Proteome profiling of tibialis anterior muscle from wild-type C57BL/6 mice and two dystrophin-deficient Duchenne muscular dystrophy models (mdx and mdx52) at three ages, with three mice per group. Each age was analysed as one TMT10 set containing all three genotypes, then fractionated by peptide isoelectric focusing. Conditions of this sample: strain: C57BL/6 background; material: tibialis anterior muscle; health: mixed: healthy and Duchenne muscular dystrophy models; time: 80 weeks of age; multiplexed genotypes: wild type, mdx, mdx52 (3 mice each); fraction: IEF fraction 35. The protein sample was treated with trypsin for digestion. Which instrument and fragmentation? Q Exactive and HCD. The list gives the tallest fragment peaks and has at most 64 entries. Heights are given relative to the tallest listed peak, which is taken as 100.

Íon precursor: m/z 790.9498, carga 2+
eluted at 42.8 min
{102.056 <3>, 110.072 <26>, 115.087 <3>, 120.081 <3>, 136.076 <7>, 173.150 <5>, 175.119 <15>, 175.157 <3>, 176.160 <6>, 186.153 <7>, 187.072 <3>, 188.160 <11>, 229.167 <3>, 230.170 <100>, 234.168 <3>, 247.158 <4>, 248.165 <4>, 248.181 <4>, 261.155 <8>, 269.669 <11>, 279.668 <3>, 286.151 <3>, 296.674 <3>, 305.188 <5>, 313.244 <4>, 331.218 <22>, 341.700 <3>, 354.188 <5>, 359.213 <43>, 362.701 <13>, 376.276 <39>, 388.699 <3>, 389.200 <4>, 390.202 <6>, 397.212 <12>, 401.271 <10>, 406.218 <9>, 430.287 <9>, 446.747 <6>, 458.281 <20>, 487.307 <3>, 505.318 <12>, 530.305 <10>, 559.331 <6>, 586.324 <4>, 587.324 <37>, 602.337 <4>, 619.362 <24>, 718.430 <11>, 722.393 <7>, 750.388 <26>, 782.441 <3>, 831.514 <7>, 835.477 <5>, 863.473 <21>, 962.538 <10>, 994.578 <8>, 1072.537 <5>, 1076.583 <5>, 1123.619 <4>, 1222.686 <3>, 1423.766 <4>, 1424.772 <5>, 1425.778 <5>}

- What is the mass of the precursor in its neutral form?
  It comes to 1579.885 Da, via (m/z − 1.00728) × 2.

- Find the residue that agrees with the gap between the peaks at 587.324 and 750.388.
  Subtraction gives 163.064, which matches the residue mass of tyrosine (Y) (163.063).

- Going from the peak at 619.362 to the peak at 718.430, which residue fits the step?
  The distance between the peaks is 99.068, which fits the residue mass of valine (V), 99.068.

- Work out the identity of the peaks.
  376.28 -> y(1); 505.32 -> y(2); 619.36 -> y(3); 718.43 -> y(4); 831.51 -> y(5); 994.58 -> y(6); 1123.62 -> y(7); 1222.69 -> y(8); 359.21 -> b(1); 458.28 -> b(2); 587.32 -> b(3); 750.39 -> b(4); 863.47 -> b(5); 962.54 -> b(6); 1076.58 -> b(7); 487.31 -> y(2)-H2O; 602.34 -> y(3)-NH3; 331.22 -> a(1); 430.29 -> a(2); 559.33 -> a(3); 722.39 -> a(4); 835.48 -> a(5); 782.44 -> p-NH3 2+; 102.06 -> E immonium; 136.08 -> Y immonium; 230.17 -> cleaved tag

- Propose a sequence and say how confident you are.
  (tmt)-Q(deam)VEYLVNEK(tmt), probability 99%

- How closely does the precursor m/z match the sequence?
  The deviation from the calculated m/z of 790.9504 is -0.8 ppm.